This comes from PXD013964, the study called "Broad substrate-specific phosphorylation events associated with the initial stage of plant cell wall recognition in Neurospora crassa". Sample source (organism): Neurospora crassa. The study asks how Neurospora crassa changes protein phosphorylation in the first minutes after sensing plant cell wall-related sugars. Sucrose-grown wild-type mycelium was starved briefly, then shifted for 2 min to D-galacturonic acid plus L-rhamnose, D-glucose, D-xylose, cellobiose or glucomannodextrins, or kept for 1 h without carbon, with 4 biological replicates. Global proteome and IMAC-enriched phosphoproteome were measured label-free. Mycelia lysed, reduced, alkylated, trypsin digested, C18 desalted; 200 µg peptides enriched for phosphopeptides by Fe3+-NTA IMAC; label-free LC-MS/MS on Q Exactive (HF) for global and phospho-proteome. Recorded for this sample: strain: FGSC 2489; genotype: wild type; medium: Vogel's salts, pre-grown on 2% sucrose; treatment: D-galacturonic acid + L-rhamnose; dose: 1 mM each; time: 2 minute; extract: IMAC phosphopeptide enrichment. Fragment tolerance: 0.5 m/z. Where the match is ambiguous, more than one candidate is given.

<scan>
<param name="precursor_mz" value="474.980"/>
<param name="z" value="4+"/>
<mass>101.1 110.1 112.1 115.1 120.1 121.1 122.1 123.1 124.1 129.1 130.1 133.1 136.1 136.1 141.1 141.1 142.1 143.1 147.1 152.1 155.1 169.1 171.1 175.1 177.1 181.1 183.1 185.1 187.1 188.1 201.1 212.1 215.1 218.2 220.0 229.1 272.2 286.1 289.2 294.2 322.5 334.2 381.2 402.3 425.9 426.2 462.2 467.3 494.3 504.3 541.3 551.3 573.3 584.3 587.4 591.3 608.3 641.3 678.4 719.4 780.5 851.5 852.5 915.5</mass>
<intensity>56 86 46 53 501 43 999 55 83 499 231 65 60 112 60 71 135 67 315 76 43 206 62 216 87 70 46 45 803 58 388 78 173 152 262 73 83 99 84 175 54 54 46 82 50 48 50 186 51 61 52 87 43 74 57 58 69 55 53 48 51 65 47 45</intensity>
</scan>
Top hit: unassigned
Observed mass: 1895.891 Da